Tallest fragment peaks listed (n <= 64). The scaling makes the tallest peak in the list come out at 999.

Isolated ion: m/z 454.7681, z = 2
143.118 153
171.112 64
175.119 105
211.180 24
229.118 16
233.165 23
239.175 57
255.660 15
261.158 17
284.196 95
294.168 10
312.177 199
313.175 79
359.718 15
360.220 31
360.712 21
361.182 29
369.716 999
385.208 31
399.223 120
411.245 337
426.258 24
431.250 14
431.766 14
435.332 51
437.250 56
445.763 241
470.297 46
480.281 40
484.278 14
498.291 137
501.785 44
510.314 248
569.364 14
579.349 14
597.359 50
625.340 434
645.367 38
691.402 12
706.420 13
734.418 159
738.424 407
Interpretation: GILDVVHR
Chance of being right: 99%
Modifications: none; Molecular formula: C40H69N13O11; Share of listed intensity explained: 90%; Neutral mass: 907.522 Da; Termini: one end was not made by the enzyme
Marked peaks: 143.118: a2, 171.112: b2, 175.119: y1, 229.118: int LD, 255.660: y4²⁺, 284.196: b3, 294.168: y2-H2O, 312.177: y2, 313.175: y5²⁺, 360.712: y6-H2O²⁺, 369.716: y6²⁺, 399.223: b4, 411.245: y3, 426.258: y7²⁺, 445.763: precursor-H2O²⁺, 470.297: a5, 480.281: b5-H2O, 498.291: b5, 510.314: y4, 569.364: a6, 579.349: b6-H2O, 597.359: b6, 625.340: y5, 706.420: a7, 734.418: b7, 738.424: y6

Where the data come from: The study develops a proteomic stable isotope probing method that identifies and quantifies 15N incorporation into thousands of proteins from microbial community samples. It was validated with acid mine drainage biofilm standards of known 15N enrichment and then used to follow 15N flow from established into regrowing biofilms over time. These runs are repeat injections of one dynamic SIP sample at the first time point. Recorded for this sample: organism: acid mine drainage microbial community; material: biofilm; time: time point 0; setting: laboratory bioreactor, 40 °C, aerobic. Digestion of the proteins employed trypsin. Instrument = LTQ Orbitrap Velos; fragmentation = CID.